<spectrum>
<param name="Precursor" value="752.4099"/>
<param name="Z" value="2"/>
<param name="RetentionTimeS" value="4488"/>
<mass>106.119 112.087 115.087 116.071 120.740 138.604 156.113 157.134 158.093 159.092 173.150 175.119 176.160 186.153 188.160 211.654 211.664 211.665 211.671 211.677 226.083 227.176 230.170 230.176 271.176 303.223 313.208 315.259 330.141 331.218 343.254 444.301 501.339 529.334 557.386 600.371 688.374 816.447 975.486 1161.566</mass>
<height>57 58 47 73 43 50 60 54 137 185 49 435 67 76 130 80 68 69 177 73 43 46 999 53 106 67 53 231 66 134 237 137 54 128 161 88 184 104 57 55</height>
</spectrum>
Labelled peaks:
175.119  y1 +R
688.374  y6
975.486  y9 +ATD
1161.566  y10 +W
343.254  b1 +[+229.1629]-L
529.334  b2 +W
600.371  b3 +A
816.447  b5 +TD
158.093  y1-NH3
271.176  y2-NH3
315.259  a1
501.339  a2
330.141  SNQ internal
112.087  imm R-NH3
159.092  imm W
230.170  tag ion
Proposed peptide: [+229.1629]-LWATDSNQALR
Match probability: 99%
Mods: a TMT 6/10/11-plex tag on the N-terminus; Molecular formula: C63[13C]4H107N18[15N]O20; Monoisotopic mass: 1502.8044 Da; Bond coverage: 5 of 10; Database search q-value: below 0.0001; Organism: Drosophila melanogaster

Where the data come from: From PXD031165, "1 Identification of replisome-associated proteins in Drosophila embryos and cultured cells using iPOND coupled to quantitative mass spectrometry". This sample is of Drosophila melanogaster origin. Conditions of this sample: material: whole embryos; time: 3-5 h after egg laying (post-MZT); extract: iPOND streptavidin pull-down of EdU-labelled nascent chromatin; multiplexed conditions: EdU pulse and thymidine chase replicates. The proteins had been digested by trypsin. Fragmented using HCD.